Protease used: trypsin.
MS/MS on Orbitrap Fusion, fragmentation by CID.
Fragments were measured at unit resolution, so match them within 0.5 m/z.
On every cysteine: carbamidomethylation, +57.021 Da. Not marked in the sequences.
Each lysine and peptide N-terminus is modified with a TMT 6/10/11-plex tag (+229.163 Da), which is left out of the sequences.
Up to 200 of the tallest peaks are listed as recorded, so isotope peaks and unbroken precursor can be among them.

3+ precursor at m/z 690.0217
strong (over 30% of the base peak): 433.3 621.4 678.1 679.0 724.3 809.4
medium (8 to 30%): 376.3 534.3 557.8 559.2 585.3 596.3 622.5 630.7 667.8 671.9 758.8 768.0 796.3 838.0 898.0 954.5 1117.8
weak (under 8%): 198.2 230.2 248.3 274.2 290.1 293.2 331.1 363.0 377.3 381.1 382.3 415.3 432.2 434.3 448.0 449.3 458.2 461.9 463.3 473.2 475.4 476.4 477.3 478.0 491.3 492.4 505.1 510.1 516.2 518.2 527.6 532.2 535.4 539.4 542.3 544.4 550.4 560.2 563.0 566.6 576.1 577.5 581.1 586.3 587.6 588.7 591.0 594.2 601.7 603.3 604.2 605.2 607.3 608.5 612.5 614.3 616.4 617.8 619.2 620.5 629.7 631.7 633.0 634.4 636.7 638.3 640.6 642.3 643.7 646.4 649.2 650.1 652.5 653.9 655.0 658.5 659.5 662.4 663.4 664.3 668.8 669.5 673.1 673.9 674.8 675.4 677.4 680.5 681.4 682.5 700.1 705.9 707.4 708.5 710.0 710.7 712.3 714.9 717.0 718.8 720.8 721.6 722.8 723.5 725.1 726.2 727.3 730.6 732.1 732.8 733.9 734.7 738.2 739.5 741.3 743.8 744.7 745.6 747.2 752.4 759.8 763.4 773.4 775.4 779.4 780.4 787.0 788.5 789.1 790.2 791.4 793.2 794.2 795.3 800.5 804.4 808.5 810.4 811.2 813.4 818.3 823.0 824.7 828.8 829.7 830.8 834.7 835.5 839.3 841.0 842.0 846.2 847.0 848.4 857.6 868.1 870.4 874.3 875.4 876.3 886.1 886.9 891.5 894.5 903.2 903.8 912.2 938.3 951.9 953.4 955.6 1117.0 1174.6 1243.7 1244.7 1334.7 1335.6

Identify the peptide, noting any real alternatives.
1. GYFDEIYGCISTGK (99%)

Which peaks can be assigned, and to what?
433.3 (y(2)), 621.4 (y(4)), 809.4 (b(12)-18^2+), 724.3 (b(10)^2+), 838.0 (b(13)-18^2+), 768.0 (b(11)^2+), 376.3 (y(1)), 534.3 (y(3)), 954.5 (b(6)), 622.5 (y(4) iso1), 667.8 (b(9)^2+), 559.2 (b(7)^2+), 758.8 (b(11)-18^2+), 557.8 (y(8)^2+), 1334.7 (b(9)), 955.6 (b(6) iso1), 434.3 (y(2) iso1), 894.5 (y(6)), 432.2 (b(2)-18), 415.3 (y(2)-18), 535.4 (y(3) iso1), 603.3 (y(4)-18), 1335.6 (b(9) iso1), 377.3 (y(1) iso1)